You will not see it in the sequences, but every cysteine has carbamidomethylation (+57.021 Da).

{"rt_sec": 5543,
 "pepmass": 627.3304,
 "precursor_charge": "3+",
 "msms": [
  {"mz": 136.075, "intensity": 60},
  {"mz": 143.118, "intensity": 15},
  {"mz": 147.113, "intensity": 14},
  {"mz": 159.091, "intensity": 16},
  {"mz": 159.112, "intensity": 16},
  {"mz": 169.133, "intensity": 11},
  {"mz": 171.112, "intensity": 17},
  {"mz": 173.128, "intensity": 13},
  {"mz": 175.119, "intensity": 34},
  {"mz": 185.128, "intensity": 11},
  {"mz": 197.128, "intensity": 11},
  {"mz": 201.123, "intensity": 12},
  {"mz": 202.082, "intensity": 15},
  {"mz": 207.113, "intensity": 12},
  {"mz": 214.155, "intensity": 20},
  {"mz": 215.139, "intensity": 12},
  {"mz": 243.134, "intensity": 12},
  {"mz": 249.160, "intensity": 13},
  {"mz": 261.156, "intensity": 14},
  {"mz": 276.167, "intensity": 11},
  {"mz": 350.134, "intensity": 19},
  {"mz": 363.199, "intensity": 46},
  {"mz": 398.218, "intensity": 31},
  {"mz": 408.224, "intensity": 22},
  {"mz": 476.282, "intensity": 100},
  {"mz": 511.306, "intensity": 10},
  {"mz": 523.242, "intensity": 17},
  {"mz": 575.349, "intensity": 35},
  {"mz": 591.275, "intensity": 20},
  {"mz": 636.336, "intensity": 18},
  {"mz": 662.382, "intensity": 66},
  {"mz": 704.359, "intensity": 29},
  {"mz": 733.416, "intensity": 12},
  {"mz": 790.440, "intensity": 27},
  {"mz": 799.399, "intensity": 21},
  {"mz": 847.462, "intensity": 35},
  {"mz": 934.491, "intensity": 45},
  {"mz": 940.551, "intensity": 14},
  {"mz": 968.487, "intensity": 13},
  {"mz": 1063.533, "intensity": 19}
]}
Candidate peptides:
- IGLADYALESGGASVISTR, 0.99
Modifications: none | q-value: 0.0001 | Taxon: Homo sapiens | Residues the ladder does not order: I1-G2, L3-A7
Matched peaks: immonium Y = 136.075; a2 = 143.118; b2 = 171.112; int IS-CO = 173.128; y1 = 175.119; int LA = 185.128; int IS = 201.123; int SGG = 202.082; int LE-CO = 215.139; int LE = 243.134; y2 = 276.167; int ADY = 350.134; y3 = 363.199; y4 = 476.282; y5 = 575.349; y6 = 662.382; b7 = 704.359; y7 = 733.416; y8 = 790.440; y9 = 847.462; y10 = 934.491; y11 = 1063.533

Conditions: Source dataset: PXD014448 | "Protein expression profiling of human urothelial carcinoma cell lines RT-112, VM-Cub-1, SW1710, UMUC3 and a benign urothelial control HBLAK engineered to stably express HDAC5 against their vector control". In terms of species, the sample is from Homo sapiens. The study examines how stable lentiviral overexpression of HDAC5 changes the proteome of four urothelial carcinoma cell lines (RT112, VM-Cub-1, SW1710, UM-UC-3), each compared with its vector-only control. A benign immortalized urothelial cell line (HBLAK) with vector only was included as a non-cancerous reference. Recorded for this sample: strain: HBLAK; material: cultured cells; genotype: empty vector control; health: benign urothelial; medium: CnT-Prime epithelial culture medium. Proteolytic enzyme: trypsin. Run on Q Exactive, fragmented with HCD.